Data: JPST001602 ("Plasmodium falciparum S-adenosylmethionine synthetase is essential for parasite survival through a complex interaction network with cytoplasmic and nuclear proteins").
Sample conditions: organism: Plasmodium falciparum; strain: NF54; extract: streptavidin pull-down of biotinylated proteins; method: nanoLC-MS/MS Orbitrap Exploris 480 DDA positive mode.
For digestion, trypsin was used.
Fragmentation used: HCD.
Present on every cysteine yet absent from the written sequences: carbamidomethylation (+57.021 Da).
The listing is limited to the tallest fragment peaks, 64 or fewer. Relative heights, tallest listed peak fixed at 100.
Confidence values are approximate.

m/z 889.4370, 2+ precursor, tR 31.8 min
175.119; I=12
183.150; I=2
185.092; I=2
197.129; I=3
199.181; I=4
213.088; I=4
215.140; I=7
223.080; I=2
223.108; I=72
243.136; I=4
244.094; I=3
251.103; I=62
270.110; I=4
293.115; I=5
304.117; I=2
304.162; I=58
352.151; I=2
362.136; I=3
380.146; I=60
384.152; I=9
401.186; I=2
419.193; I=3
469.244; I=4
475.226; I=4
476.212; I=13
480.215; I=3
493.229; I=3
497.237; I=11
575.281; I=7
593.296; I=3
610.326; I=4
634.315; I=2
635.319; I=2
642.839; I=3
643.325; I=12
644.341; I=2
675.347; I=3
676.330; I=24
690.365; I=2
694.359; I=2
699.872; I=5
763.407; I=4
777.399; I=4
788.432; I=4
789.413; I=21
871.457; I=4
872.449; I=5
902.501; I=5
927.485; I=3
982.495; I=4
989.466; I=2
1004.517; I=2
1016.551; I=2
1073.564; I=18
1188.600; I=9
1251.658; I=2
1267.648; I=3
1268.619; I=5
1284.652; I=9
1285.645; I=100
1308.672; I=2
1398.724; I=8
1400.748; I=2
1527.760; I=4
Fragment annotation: y1 +R at 175.119 | y2 +E at 304.162 | y3 +N(+0.98) at 419.193 | y4 +G at 476.212 | y5 +V at 575.281 | y6 +T at 676.330 | y7 +I at 789.413 | y8 +I at 902.501 | y9 +N at 1016.551 | y10 +G at 1073.564 | y11 +D at 1188.600 | y12 +P at 1285.645 | y12²⁺ at 643.325 | y13 +L at 1398.724 | y13²⁺ at 699.872 | y14 +E at 1527.760 | b2 +SY at 251.103 | b3 +E at 380.146 | b4 +L at 493.229 | b9 at 989.466 | y3-H2O at 401.186 | y12-H2O at 1267.648 | y12-NH3 at 1268.619 | y12-H2O²⁺ at 634.315 | b3-H2O at 362.136 | b4-H2O at 475.226 | b12-H2O at 1284.652 | a2 at 223.108 | a3 at 352.151 | int(PD-CO) at 185.092 | int(IT-H2O) at 197.129 | int(PD) at 213.088 | int(IT) at 215.140 | int(EL) at 243.136 | int(PDG) at 270.110 | int(YE) at 293.115 | int(PDGN) at 384.152 | int(PDGNI) at 497.237 | int(PDGNII) at 610.326
Ranked matches:
1. SYELPDGNIITVGN(+0.98)ER	99%
PTMs: deamidation on N14 | Molecular formula: C76H120N20O29 | Explained intensity: 89% | Backbone bonds with an ion: 14 of 15 | Neutral mass: 1776.859 Da